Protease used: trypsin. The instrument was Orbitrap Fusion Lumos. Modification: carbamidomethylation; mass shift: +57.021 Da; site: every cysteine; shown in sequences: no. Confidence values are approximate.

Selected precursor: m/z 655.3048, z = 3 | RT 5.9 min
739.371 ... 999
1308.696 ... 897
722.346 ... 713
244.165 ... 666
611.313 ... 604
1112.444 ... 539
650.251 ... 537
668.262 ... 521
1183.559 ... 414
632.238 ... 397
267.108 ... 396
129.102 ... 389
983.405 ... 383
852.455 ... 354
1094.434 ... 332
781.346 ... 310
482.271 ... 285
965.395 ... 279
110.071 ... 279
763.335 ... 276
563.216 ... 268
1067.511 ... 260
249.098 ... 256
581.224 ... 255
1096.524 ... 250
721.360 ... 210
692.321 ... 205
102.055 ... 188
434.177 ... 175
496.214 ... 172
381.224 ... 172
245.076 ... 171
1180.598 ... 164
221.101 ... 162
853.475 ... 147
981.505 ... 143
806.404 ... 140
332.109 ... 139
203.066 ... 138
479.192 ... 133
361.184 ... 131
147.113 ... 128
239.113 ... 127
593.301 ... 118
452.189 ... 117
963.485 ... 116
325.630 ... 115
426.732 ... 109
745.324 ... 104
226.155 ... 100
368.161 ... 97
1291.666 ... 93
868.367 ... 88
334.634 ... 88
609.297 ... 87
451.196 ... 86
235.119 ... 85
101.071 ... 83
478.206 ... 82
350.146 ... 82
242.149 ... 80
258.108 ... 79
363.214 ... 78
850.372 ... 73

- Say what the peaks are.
  y1 +K (147.113) | y2 +P (244.165) | y3 +H (381.224) | y4 +T (482.271) | y5 +E (611.313) | y6 +Q (739.371) | y7 +L (852.455) | y7^2 (426.732) | y8 +E (981.505) | y9 +D (1096.524) | y10 +S (1183.559) | b2 +EH (267.108) | b4 +GQ (452.189) | b5 +E (581.224) | b6 +S (668.262) | b6^2 (334.634) | b7 +L (781.346) | b9 +SD (983.405) | b10 +E (1112.444) | y1-H2O (129.102) | y2-H2O (226.155) | y3-H2O (363.214) | y5-H2O (593.301) | y6-H2O (721.360) | y6-NH3 (722.346) | y6-H2O^2 (361.184) | y8-H2O (963.485) | b2-H2O (249.098) | b4-H2O (434.177) | b5-H2O (563.216) | b6-H2O (650.251) | b6-H2O^2 (325.630) | b7-H2O (763.335) | b8-H2O (850.372) | b9-H2O (965.395) | b10-H2O (1094.434) | a1 (102.055) | a2 (239.113) | int SD (203.066) | int HP (235.119) | int LQ (242.149) | int DE (245.076) | int QE (258.108) | int SDE (332.109) | int QETH (496.214) | Q immonium (101.071) | H immonium (110.071)

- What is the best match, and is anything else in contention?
  EHGQESLSDELQETHPK (very high)

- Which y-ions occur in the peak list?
  y1, y2, y3, y4, y5, y6, y7, y8, y9 and y10.

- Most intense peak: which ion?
  m/z: 739.371 | Ion: y6 | Description: the last 6 residues (QETHPK), charge 1+